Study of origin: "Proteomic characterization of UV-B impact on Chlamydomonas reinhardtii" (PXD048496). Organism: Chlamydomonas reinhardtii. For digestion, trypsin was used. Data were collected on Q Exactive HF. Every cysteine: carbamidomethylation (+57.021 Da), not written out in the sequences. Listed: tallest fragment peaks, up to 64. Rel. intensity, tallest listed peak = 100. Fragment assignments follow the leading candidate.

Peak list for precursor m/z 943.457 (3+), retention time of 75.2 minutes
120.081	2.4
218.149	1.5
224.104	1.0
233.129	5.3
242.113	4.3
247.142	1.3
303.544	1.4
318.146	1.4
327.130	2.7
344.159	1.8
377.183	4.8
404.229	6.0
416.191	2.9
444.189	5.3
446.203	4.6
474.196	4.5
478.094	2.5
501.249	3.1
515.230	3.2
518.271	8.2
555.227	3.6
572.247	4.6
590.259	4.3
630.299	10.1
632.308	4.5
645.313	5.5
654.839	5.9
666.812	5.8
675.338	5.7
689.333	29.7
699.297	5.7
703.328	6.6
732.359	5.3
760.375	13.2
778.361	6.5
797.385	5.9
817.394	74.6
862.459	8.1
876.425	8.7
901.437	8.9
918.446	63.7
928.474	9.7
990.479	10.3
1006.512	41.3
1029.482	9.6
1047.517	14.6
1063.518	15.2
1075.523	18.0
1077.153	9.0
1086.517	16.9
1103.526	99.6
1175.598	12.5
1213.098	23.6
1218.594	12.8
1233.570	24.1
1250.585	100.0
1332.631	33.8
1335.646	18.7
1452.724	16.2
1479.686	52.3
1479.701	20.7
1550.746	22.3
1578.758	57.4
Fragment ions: 218.149: y2 +AK | 404.229: y3 +W | 518.271: y4 +N | 632.308: y5 +N | 689.333: y6 +G | 760.375: y7 +A | 817.394: y8 +G | 918.446: y9 +T | 1103.526: y11 +GQ | 1250.585: y12 +F | 675.338: y13^2 +V | 1063.518: y19^2 | 242.113: b3 +SGP | 590.259: b6 +YGQ | 703.328: b7 +I | 1006.512: b9 +FR | 1218.594: b11 +PD | 1332.631: b12 +N | 666.812: b12^2 | 1479.701: b13 +F | 1578.758: b14 +V | 501.249: y4-17 | 1029.482: y10-17 | 1233.570: y12-17 | 797.385: y15-17^2 | 224.104: b3-18 | 444.189: b5-18 | 572.247: b6-18 | 1086.517: b10-17 | 247.142: int(FV) | 318.146: int(GPY) | 327.130: int(PDN) | 446.203: int(PYGQ) | 474.196: int(PDNF) | 120.081: F immonium
Rank 1: SGPYGQIFRPDNFVFGQTGAGNNWAK, 0.99
Theoretical neutral mass: 2827.3467 Da | Explained intensity: 70% | Bonds covered: 17 of 25 | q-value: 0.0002 | Source protein: Tubulin beta-1/beta-2 chain (TUBB1, P04690) | Location: 78-103 | Residues whose order the peaks leave open: S1-P3, Y4-Q6, F8-R9, P10-D11, G16-Q17, A25-K26